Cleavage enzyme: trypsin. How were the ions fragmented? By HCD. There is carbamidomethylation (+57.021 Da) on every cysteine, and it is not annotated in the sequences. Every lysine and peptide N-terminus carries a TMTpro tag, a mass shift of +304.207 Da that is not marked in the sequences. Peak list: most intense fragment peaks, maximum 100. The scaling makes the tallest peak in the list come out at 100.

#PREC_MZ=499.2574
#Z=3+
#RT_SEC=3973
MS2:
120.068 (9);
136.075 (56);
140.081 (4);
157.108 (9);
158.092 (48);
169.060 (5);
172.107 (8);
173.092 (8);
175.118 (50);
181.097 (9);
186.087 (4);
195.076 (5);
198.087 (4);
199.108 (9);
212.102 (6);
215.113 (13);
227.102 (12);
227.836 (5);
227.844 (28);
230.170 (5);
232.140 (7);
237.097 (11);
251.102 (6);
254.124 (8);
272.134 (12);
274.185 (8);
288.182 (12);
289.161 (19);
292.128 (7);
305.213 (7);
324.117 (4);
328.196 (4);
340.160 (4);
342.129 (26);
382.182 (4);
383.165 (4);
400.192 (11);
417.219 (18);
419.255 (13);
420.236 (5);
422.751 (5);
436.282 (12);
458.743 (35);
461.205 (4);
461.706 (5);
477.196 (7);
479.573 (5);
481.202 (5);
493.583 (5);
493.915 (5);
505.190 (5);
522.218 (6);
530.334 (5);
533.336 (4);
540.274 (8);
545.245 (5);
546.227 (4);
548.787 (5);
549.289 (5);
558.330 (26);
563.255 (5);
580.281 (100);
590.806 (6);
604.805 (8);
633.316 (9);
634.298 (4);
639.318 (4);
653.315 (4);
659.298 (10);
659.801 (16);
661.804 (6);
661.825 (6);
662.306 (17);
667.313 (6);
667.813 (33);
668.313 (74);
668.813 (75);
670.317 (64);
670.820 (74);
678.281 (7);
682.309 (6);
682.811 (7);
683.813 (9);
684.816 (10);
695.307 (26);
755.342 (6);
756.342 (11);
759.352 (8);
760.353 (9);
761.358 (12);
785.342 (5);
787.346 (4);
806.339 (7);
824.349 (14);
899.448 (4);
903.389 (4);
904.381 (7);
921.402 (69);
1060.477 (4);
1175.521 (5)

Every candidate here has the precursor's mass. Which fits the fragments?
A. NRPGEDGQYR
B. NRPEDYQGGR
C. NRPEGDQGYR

Result: B, NRPEDYQGGR.

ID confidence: confident
Fragment matches: 136.075 imm. Y, 157.108 y1-H2O, 158.092 y1-NH3, 175.118 y1, 186.087 QG internal, 199.108 PE-CO internal, 215.113 y2-NH3, 227.102 PE internal, 232.140 y2, 272.134 y3-NH3, 288.182 b2²⁺, 289.161 y3, 292.128 YQ internal, 305.213 whole tag, 324.117 PED-H2O internal, 328.196 b3-NH3²⁺, 342.129 PED internal, 400.192 y4-NH3, 417.219 y4, 419.255 b1, 458.743 b5²⁺, 461.205 y8²⁺, 461.706 y8²⁺ M+1, 493.583 precursor-NH3³⁺, 493.915 precursor-NH3³⁺ M+1, 505.190 PEDY internal, 540.274 b6²⁺, 558.330 b2-NH3, 563.255 y5-NH3, 580.281 y5, 678.281 y6-NH3, 695.307 y6, 806.339 y7-H2O, 824.349 y7, 899.448 b5-NH3, 903.389 y8-H2O, 904.381 y8-NH3, 921.402 y8, 1060.477 y9-NH3